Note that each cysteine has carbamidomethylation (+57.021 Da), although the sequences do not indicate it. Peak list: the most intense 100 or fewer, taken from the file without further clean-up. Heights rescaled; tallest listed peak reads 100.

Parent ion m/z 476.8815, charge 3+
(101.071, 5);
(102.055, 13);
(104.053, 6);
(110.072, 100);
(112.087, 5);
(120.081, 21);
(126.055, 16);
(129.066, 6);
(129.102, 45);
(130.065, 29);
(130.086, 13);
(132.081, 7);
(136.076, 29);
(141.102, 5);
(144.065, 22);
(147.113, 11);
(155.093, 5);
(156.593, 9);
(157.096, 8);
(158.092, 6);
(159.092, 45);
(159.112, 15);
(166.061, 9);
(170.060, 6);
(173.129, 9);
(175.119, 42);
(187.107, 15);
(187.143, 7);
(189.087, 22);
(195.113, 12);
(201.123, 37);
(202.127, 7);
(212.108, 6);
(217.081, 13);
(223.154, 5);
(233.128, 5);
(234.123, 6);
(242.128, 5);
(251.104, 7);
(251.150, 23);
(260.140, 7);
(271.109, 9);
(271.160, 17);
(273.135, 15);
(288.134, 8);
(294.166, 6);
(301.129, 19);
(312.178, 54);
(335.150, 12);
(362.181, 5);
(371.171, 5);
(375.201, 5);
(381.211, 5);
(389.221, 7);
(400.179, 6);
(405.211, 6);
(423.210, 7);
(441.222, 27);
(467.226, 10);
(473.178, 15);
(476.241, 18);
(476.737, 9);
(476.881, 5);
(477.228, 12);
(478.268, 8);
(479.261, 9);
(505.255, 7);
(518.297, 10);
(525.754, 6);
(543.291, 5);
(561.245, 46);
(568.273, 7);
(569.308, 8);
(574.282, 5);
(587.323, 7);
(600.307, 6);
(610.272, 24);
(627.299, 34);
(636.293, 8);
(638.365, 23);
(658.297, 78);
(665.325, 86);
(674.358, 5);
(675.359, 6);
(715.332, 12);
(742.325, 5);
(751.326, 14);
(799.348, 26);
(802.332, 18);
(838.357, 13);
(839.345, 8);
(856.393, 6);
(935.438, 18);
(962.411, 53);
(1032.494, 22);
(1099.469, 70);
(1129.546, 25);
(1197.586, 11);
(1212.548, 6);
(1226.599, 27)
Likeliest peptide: DTIHYGDWEHR (prob. 0.99)
Modified residues: none; Molecular formula: C63H85N19O20; Intensity explained: 40%; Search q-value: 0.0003; From protein: Glucosidase II subunit alpha (NEMVEDRAFT_v1g238696, A7RJ81); Protein positions: 500-510; Neutral mass: 1427.623 Da; Order not fixed by the main ion series: D1-T2
Ions assigned: 175.12 -> y1, 312.18 -> y2, 156.59 -> y2(2+), 441.22 -> y3, 627.30 -> y4, 742.33 -> y5, 799.35 -> y6, 400.18 -> y6(2+), 962.41 -> y7, 1099.47 -> y8, 1212.55 -> y9, 217.08 -> b2, 467.23 -> b4, 802.33 -> b7, 158.09 -> y1-NH3, 294.17 -> y2-H2O, 423.21 -> y3-H2O, 212.11 -> y3-H2O(2+), 610.27 -> y4-NH3, 335.15 -> b6-H2O(2+), 189.09 -> a2, 476.88 -> precursor(3+), 473.18 -> internal HYGD, 102.06 -> imm(E), 110.07 -> imm(H), 112.09 -> imm(R-NH3), 136.08 -> imm(Y), 159.09 -> imm(W)

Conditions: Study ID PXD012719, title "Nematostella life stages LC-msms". The sample material stems from Nematostella vectensis. Digested with trypsin. Spectra from Q Exactive. Processing: isotope clusters collapsed and converted to charge 1; other peaks left as measured.